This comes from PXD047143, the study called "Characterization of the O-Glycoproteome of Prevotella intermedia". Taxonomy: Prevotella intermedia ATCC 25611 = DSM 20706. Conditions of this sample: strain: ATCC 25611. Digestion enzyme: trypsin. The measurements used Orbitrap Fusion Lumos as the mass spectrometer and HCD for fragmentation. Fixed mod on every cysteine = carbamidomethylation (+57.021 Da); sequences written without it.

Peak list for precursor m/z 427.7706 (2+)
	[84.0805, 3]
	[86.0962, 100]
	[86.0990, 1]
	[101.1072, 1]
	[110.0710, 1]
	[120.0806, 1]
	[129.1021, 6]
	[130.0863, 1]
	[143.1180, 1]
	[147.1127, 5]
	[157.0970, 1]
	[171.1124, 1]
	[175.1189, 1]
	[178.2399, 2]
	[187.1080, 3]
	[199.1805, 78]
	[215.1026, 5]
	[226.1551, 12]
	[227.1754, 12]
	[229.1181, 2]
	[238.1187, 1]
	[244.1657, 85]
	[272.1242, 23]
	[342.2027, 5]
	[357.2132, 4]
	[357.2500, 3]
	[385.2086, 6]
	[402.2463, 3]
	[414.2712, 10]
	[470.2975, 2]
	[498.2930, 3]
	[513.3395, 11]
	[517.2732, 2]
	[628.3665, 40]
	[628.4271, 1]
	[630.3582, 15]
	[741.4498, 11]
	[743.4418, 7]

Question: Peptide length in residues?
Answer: Residues: 8.

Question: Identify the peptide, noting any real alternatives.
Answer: LIDVGLPK - 0.99

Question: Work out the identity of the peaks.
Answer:
84.0805: imm(K-17)
86.0962: imm(L/I)
101.1072: imm(K)
129.1021: y1-18
130.0863: y1-17
143.1180: int(GL-28)
147.1127: y1
157.0970: int(VG)
171.1124: int(GL)
187.1080: int(DV-28)
199.1805: a2
215.1026: int(DV)
226.1551: y2-18
227.1754: b2
229.1181: int(ID)
244.1657: y2
272.1242: int(DVG)
342.2027: b3
357.2500: y3
385.2086: int(IDVG)
414.2712: y4
470.2975: a5
498.2930: b5
513.3395: y5
628.3665: y6
741.4498: y7
Probable co-eluting peptide: ILLDNLR, 2+, precursor 428.77. Ions: y1 175.1189, y3 402.2463, y4 517.2732, y5 630.3582, y6 743.4418